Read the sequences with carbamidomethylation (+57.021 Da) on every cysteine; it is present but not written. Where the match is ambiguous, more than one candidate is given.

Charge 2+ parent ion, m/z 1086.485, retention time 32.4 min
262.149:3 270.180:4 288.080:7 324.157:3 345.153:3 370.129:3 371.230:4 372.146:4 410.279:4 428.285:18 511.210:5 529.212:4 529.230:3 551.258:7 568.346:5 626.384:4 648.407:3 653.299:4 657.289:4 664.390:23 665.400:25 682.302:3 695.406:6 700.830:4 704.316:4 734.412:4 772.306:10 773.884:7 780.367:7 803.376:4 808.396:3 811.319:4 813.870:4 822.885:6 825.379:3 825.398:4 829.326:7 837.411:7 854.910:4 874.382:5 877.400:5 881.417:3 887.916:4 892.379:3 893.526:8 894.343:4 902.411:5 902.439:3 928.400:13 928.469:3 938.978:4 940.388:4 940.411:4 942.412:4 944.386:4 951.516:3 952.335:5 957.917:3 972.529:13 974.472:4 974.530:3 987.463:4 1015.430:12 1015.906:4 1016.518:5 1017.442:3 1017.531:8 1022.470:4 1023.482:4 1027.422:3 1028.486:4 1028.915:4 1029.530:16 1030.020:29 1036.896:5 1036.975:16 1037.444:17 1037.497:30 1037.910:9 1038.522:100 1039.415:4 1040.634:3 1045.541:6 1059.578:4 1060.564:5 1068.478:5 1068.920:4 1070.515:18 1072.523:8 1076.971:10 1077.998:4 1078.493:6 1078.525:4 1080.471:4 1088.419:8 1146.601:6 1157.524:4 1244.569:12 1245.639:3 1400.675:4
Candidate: GDDLGAQDGVSSPAAS[Phospho]PGHVVR
P(correct): 99%
Competing matches: none found
Theoretical neutral mass: 2170.9644 Da
Matched intensity: 28%
Bonds covered: 10 of 21
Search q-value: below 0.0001
Order not fixed by the main ion series: G1-D3, L4-A6, P13-A14, A15-S16, P17-R22
Annotated peaks:
1037.50 parent-H3PO4++
664.39 y6+
1070.52 y10+
972.53 y10-H3PO4+
928.40 b10+
1244.57 y12+
1015.43 b11+
772.31 b8+
829.33 b9+
288.08 b3+
837.41 y18-H3PO4++
1146.60 y12-H3PO4+
511.21 b6-H2O+
877.40 y18-H2O++
902.41 y8+
657.29 b7+
1400.68 y14+
1059.58 y11-H3PO4+
1157.52 y11+
700.83 y14++
811.32 b9-H2O+
813.87 y16-NH3++
529.23 b6+

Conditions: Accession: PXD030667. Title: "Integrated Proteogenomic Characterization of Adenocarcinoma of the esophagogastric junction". Species sampled: Homo sapiens. Digestion: trypsin. The mass spectrometer used for acquisition was autoflex.